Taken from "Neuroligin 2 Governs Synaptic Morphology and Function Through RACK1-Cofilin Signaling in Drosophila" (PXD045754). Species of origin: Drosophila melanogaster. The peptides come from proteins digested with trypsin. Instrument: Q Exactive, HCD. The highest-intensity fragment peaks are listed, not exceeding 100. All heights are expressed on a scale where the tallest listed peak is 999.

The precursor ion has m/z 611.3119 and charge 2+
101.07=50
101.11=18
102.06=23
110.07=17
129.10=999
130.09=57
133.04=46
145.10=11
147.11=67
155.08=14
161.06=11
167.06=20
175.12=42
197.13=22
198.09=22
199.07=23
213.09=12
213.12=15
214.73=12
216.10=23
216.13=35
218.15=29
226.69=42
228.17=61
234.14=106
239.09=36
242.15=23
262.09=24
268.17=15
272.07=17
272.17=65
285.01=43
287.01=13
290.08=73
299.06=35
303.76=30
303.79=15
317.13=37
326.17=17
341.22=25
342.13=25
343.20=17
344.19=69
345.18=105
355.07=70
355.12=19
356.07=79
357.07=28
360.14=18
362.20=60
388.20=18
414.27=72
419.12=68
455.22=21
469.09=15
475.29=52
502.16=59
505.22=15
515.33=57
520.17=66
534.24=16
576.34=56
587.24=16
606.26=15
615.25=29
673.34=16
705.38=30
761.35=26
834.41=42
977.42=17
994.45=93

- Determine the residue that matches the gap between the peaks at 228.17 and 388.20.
  Peak-to-peak difference 160.03; matches cysteine (C) with carbamidomethylation, residue mass 160.03.

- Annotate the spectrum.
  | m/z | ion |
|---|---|
| 147.11 | y1 |
| 234.14 | y2 |
| 362.20 | y3 |
| 475.29 | y4 |
| 576.34 | y5 |
| 705.38 | y6 |
| 994.45 | y8 |
| 228.17 | b2 |
| 388.20 | b3 |
| 129.10 | y1-H2O |
| 130.09 | y1-NH3 |
| 216.13 | y2-H2O |
| 344.19 | y3-H2O |
| 345.18 | y3-NH3 |
| 977.42 | y8-NH3 |
| 342.13 | internal EET-H2O |
| 343.20 | internal TLQ |
| 360.14 | internal EET |
| 419.12 | internal C[Carbamidomethyl]EE |
| 520.17 | internal C[Carbamidomethyl]EET |
| 101.07 | imm. Q |
| 101.11 | imm. K |
| 102.06 | imm. E |
| 133.04 | imm. C(cam) |

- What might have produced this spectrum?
  VKC[Carbamidomethyl]EETLQSK - secure

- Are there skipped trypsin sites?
  The sequence shows 1: after K2.

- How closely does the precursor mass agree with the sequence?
  The theoretical value, m/z 611.3108, yields a relative error of +1.8 ppm.

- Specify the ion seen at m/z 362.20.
  m/z 362.20 is y3: the last 3 residues (QSK), charge 1+.